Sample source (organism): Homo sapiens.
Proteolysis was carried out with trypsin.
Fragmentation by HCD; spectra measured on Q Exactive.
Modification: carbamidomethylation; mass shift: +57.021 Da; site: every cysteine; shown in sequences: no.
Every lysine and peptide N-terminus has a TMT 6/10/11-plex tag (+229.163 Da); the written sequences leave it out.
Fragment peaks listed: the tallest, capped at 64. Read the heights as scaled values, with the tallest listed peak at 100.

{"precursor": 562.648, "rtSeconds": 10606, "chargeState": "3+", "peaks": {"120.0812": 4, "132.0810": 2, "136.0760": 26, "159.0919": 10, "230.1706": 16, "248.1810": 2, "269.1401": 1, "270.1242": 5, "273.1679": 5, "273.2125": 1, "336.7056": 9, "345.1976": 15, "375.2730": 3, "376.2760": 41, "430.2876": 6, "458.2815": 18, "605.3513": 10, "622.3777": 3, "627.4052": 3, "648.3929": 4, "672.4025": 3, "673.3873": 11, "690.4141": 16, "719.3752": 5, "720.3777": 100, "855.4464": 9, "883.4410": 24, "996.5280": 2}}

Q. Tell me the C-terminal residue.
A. The residue is lysine (K).

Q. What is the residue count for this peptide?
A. Peptide length = 9 residues.

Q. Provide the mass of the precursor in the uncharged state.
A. It comes to 1684.922 Da, via (m/z − 1.00728) × 3.

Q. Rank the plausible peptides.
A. DIFDYIQWK 99%

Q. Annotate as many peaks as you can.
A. 120.0812 Imm-F, 136.0760 Imm-Y, 159.0919 Imm-W, 230.1706 whole tag, 273.1679 y2-17^2, 345.1976 b1, 376.2760 y1, 430.2876 a2, 458.2815 b2, 605.3513 b3, 672.4025 y3-18, 673.3873 y3-17, 690.4141 y3, 720.3777 b4, 855.4464 a5, 883.4410 b5, 996.5280 b6

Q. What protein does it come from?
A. DNA polymerase beta (POLB, P06746), residues 318 to 326.

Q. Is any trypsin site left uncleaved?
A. None.

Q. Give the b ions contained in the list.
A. b1, b2, b3, b4, b5 and b6.

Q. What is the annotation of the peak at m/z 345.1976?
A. Ion: b1. m/z: 345.1976. Corresponds to the first residue (D), charge 1+.